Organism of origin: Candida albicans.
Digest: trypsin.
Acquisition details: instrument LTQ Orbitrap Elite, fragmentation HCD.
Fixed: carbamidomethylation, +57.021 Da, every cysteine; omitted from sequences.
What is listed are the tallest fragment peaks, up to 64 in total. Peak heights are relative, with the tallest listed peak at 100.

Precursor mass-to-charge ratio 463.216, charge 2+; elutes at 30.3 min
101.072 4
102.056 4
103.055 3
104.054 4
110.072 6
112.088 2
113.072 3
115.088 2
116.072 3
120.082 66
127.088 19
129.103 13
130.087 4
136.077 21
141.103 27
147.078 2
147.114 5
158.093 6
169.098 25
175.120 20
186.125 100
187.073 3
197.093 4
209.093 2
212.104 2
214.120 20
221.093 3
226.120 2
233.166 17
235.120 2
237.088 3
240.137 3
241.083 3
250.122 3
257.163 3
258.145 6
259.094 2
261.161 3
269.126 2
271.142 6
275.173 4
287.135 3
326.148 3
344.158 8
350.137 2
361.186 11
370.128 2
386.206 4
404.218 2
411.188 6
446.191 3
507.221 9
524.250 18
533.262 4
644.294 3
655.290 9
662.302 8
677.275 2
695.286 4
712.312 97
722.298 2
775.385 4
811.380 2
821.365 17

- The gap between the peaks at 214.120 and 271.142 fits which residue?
  A gap of 57.022 fits glycine (G), residue mass 57.021.

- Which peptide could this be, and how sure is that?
  NVGMYGER
Confidence: almost certain, 99%

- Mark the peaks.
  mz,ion
175.12,y(1)
361.19,y(3)
524.25,y(4)
655.29,y(5)
712.31,y(6)
811.38,y(7)
214.12,b(2)
271.14,b(3)
158.09,y(1)-NH3
287.14,y(2)-NH3
344.16,y(3)-NH3
507.22,y(4)-NH3
695.29,y(6)-NH3
197.09,b(2)-NH3
186.13,a(2)
187.07,internal GE
221.09,internal YG
350.14,internal YGE
102.06,imm. E
104.05,imm. M
112.09,imm. R-NH3
136.08,imm. Y

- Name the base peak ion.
  The peak at m/z 186.125 is assigned to a(2), which represents the first 2 residues (NV), charge 1+, minus CO.

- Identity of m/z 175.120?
  Assignment for m/z 175.120: y(1), i.e. the last residue (R), charge 1+.

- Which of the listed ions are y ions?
  y1, y3, y4, y5, y6 and y7.

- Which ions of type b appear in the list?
  b2 and b3.